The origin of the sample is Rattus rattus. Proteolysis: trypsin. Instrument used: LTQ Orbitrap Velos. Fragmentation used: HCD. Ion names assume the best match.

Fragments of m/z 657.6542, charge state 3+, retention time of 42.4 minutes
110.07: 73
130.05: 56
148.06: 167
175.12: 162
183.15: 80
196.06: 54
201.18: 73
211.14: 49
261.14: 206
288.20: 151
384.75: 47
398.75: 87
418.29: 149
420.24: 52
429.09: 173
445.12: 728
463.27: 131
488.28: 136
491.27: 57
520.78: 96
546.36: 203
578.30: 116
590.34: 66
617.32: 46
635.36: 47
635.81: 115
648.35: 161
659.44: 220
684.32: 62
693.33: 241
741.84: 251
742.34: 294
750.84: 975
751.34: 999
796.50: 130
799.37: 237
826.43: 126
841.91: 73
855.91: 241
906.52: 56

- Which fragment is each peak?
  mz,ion
110.07,H immonium
130.05,y1-H2O
148.06,y1
183.15,int. PL-CO
211.14,int. PL
261.14,y2
398.75,b4 2+
418.29,b1
463.27,b5 2+
520.78,b6 2+
546.36,b2
578.30,b7 2+
635.81,b8 2+
659.44,b3
684.32,b9-H2O 2+
693.33,b9 2+
741.84,b10-H2O 2+
742.34,b10-NH3 2+
750.84,b10 2+
751.34,b10 2+ M+1
796.50,b4
799.37,b11 2+
855.91,b12 2+

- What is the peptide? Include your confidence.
  1) (itraq8)-LQLHEDDDDDPLIE (confidence 0.99)

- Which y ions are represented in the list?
  y1 and y2.